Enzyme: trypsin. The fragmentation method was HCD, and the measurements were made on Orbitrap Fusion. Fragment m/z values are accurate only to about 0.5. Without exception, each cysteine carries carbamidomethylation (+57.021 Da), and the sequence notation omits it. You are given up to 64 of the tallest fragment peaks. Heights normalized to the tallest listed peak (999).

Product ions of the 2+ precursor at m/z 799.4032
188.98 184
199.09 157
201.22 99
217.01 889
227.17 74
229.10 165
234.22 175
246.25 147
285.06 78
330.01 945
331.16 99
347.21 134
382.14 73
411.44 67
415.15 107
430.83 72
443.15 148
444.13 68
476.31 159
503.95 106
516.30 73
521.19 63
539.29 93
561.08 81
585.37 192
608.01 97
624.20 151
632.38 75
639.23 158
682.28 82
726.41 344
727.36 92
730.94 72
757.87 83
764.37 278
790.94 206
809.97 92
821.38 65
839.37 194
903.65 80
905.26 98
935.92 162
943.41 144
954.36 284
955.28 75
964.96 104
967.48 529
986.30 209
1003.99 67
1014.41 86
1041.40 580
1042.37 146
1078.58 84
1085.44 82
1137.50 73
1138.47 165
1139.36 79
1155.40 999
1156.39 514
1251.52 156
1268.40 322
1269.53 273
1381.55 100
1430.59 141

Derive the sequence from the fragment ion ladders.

The precursor's neutral mass is 1596.792 Da, given m/z 799.4032 and charge 2+.

y ladder (C-terminus first), start = water + proton (19.018):
y2 234.22: +215.20 = possibly K/Q + S, or N + T
y3 347.21: +112.99 = L/I
y4 476.31: +129.10 = E
y5 639.23: +162.92 = Y
y6 726.41: +87.18 = S
y7 839.37: +112.96 = L/I
y8 954.36: +114.99 = D
y9 1041.40: +87.04 = S
y10 1155.40: +114.00 = N
y11 1268.40: +113.00 = L/I
y12 1381.55: +113.15 = L/I
From: last y ion; to: whole peptide (MH+); difference: 216.25 = possibly D + T, or E + S

With a proton (1.007) as the starting point, the b ladder from the N-terminus reads:
b2 217.01: +216.00 = possibly D + T, or E + S
b3 330.01: +113.00 = L/I
b4 443.15: +113.14 = L/I
b ion 1251.52: +808.37 = a gap of unknown composition
Last b ion to whole peptide (MH+, less water): 328.27 = a gap of unknown composition

Result: <216.00>LLNSDLSYEL<215.20>, incomplete where a mass is shown. Mass does not tell L from I, so L stands for either.

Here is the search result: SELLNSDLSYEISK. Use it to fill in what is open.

- SE: calculated 216.075, observed 216.00
- SK: calculated 215.127, observed 215.20
Calculated mass 1596.788 Da; observed 1596.792 Da.

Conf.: firm, 99%
Matched peaks: 1155.40 y10, 330.01 b3, 217.01 b2, 1041.40 y9, 1156.39 y10 iso1, 726.41 y6, 1268.40 y11, 954.36 y8, 1269.53 y11 iso1, 839.37 y7, 188.98 a2, 234.22 y2, 1138.47 y10-17, 476.31 y4, 639.23 y5, 199.09 b2-18, 1251.52 b11, 443.15 b4, 1042.37 y9 iso1, 347.21 y3, 415.15 a4, 1381.55 y12, 539.29 b5-18, 727.36 y6 iso1, 1139.36 y10-17 iso1, 955.28 y8 iso1, 1137.50 y10-18, 821.38 y7-18, 521.19 y9^2+